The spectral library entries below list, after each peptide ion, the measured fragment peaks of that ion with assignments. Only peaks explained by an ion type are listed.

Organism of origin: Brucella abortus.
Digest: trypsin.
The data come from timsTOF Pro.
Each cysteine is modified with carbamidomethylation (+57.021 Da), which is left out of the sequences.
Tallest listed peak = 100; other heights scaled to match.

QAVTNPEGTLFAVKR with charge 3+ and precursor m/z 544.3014
284.123 7 internal PEG
315.164 6 internal VTN
383.193 9 b4-NH3
402.288 13 y3
446.270 7 y8^2+
473.323 16 y4
496.252 33 b5-H2O
498.258 7 internal PEGTL
538.296 9 precursor-H2O^3+
620.389 34 y5
733.471 32 y6
834.526 11 y7
891.542 23 y8
1117.638 100 y10
1231.682 33 y11
Certainty: 0.99